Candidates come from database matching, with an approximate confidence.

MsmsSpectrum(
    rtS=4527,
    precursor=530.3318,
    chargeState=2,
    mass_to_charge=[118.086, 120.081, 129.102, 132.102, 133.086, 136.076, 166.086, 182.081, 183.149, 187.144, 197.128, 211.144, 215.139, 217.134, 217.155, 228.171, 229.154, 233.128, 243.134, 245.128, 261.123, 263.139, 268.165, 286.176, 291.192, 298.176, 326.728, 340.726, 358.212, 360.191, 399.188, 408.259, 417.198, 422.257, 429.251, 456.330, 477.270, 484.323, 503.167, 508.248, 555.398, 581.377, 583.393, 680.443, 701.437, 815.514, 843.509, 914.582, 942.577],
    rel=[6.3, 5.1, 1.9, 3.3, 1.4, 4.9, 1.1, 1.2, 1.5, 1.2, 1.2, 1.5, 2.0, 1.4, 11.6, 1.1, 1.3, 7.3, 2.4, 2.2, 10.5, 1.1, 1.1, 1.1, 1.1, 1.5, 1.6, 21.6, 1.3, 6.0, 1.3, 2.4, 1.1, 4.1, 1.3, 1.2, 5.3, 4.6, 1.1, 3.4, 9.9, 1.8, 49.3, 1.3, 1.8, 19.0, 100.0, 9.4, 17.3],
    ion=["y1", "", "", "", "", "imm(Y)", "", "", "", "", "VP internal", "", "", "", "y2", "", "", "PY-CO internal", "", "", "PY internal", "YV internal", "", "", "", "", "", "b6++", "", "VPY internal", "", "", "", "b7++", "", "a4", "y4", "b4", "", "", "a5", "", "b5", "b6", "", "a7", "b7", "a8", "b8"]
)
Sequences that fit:
  TRLLVPYVV (near certain)
Mods: none | Elemental formula: C51H86N12O12 | Theoretical neutral mass: 1058.6488 Da | Intensity explained: 85% | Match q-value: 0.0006 | Stretches of unproven order: T1-L4

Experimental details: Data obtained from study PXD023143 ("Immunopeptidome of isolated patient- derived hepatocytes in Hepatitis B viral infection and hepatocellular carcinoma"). Organism(s): Homo sapiens. Recorded for this sample: extract: HLA-I bound peptides (immunoprecipitation). Was there a digestion step? No, the peptides were measured without protease treatment. Mass spectrometer: Orbitrap Fusion Lumos. Fragmentation method: HCD.